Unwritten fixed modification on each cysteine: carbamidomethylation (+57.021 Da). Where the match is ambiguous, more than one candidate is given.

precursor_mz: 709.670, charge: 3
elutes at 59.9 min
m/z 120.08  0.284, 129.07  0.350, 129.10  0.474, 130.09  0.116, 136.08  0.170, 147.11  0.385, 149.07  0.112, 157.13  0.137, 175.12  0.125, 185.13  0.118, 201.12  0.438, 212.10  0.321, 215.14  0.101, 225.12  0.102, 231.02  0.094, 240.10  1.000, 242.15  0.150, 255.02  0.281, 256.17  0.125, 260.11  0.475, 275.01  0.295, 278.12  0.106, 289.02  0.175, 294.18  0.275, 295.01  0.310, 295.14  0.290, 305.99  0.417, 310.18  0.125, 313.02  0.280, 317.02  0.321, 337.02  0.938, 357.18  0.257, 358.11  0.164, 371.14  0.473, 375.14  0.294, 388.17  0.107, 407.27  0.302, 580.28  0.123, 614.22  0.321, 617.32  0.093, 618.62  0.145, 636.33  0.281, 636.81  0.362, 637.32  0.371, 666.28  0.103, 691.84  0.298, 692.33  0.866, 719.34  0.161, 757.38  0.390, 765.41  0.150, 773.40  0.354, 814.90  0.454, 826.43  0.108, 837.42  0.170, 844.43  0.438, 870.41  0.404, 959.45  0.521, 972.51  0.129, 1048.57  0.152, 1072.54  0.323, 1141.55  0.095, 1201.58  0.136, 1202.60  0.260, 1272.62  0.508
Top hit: [Gln->pyro-Glu]-QQMQDIQAEIDAHNDIFK (prob. 0.90)
PTMs: cyclisation to pyroglutamate on the N-terminus
Chemical formula: C91H139N25O32S
Monoisotopic mass: 2125.9739 Da
Explained intensity: 61%
Residues the ladder does not order: Q1-Q2, I6-Q7, N14-D15
Annotation:
- imm(F), 120.08
- y1-H2O, 129.10
- y1-NH3, 130.09
- y1, 147.11
- a2, 212.10
- b2, 240.10
- int IQ, 242.15
- int QM, 260.11
- y2, 294.18
- int QDI, 357.18
- b3, 371.14
- int MQD, 375.14
- int QMQ, 388.17
- y3, 407.27
- b5, 614.22
- y5, 636.33
- y11(2+), 636.81
- y11(2+) isotope, 637.32
- y12-H2O(2+), 691.84
- y12-NH3(2+), 692.33
- y13(2+), 757.38
- y6, 773.40
- y14(2+), 814.90
- y7-H2O, 826.43
- y7, 844.43
- y15-NH3(2+), 870.41
- y8, 959.45
- y9, 1072.54
- y10, 1201.58
- y11, 1272.62

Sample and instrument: Sample organism: Homo sapiens. Enzyme: trypsin. Fragmentation: HCD.